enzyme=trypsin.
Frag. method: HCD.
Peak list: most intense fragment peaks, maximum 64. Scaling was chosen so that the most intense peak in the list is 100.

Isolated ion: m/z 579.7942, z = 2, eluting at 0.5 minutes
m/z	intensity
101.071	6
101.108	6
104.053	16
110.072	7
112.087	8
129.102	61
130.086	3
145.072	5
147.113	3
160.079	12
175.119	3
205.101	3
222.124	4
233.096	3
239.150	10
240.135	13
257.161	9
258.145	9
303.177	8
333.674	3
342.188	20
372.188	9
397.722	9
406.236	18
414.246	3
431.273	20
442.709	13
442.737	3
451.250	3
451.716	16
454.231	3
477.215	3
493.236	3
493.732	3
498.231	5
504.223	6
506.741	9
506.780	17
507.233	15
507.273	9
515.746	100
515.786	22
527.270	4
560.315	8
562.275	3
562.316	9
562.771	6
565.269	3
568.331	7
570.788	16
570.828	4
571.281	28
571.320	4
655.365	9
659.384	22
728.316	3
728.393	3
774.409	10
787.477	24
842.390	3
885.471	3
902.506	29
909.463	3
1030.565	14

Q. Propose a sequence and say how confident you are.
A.
1) MTDRSHRQK: secure

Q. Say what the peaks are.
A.
imm Q	101.07
imm K	101.11
imm M	104.05
imm H	110.07
imm R-NH3	112.09
y1-H2O	129.10
y1-NH3	130.09
y1	147.11
a2	205.10
b2	233.10
y2-H2O	257.16
y2-NH3	258.15
y6-NH3^2+	397.72
y6^2+	406.24
y3-NH3	414.25
y3	431.27
b7^2+	442.71
b8-NH3^2+	498.23
b4	504.22
b8^2+	506.74
y4	568.33
precursor-H2O^2+	570.79
precursor-NH3^2+	571.28
y5	655.37
b6	728.32
y7-NH3	909.46